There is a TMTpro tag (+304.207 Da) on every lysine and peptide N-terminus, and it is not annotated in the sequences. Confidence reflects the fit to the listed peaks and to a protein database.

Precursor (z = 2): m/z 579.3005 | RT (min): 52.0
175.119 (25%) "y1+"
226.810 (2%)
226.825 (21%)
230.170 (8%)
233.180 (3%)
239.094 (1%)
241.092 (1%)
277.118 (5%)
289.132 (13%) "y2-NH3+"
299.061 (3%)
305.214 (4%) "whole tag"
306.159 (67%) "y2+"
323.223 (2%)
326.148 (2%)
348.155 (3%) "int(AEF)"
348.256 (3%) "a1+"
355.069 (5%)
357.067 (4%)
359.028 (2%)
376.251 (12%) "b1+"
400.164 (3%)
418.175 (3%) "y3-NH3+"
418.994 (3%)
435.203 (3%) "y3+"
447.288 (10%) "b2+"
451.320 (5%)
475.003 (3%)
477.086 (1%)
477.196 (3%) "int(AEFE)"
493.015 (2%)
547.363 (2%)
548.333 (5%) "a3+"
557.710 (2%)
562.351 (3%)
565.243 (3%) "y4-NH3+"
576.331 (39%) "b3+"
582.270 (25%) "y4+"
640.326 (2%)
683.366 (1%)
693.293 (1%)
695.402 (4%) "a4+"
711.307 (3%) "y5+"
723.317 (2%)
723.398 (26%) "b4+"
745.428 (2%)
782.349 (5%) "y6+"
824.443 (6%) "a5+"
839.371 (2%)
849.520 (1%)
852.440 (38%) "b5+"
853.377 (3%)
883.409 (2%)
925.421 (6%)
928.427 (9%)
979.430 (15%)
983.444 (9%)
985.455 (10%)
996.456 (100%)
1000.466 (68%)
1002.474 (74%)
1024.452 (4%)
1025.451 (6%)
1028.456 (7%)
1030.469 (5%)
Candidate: AAEFEMR 99%
Modified residues: only the fixed ones
Elemental formula: C44[13C]7H81N11[15N]2O15S
Theoretical neutral mass: 1156.5871 Da
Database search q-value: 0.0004
Organism: Bdellovibrio bacteriovorus
Precursor neutral mass: 1156.586 Da

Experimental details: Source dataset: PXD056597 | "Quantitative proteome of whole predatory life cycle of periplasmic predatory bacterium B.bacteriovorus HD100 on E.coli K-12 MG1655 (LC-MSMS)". The analysed material came from Bdellovibrio bacteriovorus HD100. The sample: strain: HD100 and K-12 MG1655; material: cell pellet; genotype: wild type; medium: Ca/HEPES buffer. The digestion used trypsin. Spectra from Orbitrap Fusion Lumos.